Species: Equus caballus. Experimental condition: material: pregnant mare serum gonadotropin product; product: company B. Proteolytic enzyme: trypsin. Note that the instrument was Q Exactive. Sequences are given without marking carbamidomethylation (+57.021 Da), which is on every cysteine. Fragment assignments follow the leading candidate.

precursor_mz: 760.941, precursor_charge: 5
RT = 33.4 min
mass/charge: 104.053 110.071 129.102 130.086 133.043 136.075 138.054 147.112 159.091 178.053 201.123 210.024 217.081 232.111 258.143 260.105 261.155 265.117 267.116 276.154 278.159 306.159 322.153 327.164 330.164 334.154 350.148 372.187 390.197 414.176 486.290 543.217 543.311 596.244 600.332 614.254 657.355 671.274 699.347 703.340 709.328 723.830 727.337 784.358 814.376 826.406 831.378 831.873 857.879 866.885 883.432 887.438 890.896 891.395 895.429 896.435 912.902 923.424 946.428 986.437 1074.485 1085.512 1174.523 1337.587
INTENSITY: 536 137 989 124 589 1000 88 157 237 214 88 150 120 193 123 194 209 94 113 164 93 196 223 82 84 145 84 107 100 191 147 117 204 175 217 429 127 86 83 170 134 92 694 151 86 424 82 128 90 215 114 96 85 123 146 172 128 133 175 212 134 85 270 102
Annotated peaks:
| m/z | ion |
|---|---|
| 104.05 | M immonium |
| 110.07 | H immonium |
| 129.10 | y1-H2O |
| 130.09 | y1-NH3 |
| 133.04 | C(cam) immonium |
| 136.08 | Y immonium |
| 147.11 | y1 |
| 217.08 | int SE |
| 232.11 | int VC-CO |
| 258.14 | y2-H2O |
| 260.11 | int VC |
| 265.12 | int YT |
| 276.15 | y2 |
| 330.16 | int SEI |
| 414.18 | b3 |
| 486.29 | y4 |
| 543.22 | b4 |
| 543.31 | y5 |
| 596.24 | b5-H2O |
| 614.25 | b5 |
| 699.35 | a6 |
| 703.34 | y6 |
| 709.33 | b6-H2O |
| 727.34 | b6 |
| 814.38 | y7-NH3 |
| 826.41 | b7 |
| 857.88 | b15-H2O++ |
| 866.89 | b15++ |
| 912.90 | y14++ |
| 923.42 | b16++ |
| 946.43 | y8 |
| 986.44 | b8 |
| 1074.49 | y9 |
| 1085.51 | b9 |
Peptide candidates: {"EFHEAIVCVGMDKSEIMYTDEK[Glutaryl]QDQCGPLEK": "moderate, 65%"}